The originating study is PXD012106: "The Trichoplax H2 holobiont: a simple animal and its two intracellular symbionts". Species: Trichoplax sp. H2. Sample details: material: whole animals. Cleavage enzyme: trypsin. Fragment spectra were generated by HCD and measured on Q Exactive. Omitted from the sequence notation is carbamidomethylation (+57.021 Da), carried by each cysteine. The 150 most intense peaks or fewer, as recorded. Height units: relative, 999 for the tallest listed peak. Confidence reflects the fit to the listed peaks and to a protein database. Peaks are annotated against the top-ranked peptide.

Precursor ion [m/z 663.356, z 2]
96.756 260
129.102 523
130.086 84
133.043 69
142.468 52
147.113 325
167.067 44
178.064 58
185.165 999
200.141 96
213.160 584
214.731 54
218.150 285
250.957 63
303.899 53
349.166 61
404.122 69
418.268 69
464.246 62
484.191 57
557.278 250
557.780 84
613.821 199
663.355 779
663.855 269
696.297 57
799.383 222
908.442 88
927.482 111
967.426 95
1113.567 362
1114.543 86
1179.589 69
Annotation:
147.11: y1 +K
218.15: y2 +A
418.27: y4 +SL
799.38: y7 +HED
927.48: y8 +K
464.25: y8²⁺
1113.57: y10 +AD
557.28: y10²⁺
613.82: y11²⁺ +I
213.16: b2 +VI
908.44: b8
1179.59: b11 +SLA
129.10: y1-H2O
130.09: y1-NH3
200.14: y2-H2O
185.17: a2
663.36: precursor²⁺
557.78: y10²⁺+i
663.86: precursor²⁺+i
Leading candidate: VIADKHEDSLAK (confidence 99%)
Modified residues: none
Calculated mass: 1324.6987 Da
Explained intensity: 84%
Backbone bonds with an ion: 7 of 11
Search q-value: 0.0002
Precursor neutral mass: 1324.697 Da
Residues whose order the peaks leave open: A3-D4, H6-D8, S9-L10